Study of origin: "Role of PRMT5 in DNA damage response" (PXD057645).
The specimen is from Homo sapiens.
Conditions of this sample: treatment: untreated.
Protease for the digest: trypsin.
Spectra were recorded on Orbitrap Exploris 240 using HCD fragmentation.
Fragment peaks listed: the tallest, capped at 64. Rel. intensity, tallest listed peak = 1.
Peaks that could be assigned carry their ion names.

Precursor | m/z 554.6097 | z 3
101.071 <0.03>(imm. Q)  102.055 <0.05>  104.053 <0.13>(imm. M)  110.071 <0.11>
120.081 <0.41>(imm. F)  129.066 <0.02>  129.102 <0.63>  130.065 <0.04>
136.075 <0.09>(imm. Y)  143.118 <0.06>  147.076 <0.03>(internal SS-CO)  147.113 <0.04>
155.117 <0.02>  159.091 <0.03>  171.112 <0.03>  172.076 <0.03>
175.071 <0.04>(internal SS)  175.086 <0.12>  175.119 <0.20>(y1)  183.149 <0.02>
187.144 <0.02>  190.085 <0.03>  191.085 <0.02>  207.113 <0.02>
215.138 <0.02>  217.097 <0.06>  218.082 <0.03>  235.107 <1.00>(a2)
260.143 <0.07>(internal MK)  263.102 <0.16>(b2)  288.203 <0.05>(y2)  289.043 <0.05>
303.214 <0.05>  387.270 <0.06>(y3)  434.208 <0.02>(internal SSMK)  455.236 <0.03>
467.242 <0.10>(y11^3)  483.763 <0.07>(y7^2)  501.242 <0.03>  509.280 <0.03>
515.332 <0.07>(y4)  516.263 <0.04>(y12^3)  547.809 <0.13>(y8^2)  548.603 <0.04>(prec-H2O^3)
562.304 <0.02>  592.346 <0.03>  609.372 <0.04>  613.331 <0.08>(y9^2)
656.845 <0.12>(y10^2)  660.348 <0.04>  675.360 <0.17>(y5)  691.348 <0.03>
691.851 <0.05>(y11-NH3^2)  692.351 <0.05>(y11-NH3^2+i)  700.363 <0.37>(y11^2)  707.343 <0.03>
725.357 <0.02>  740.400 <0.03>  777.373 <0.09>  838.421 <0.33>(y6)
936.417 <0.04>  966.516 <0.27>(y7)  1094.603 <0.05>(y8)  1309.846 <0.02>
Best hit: DFSSMKKYC[Carbamidomethyl]QVIR
Estimated probability: 0.99
PTMs: carbamidomethylation on C9
Chemical formula: C72H116N20O21S2
Theoretical neutral mass: 1660.8065 Da
Precursor mass error: +0.4 ppm
Intensity explained: 68%
Species: Homo sapiens
Neutral mass: 1660.807 Da
Order not fixed by the main ion series: none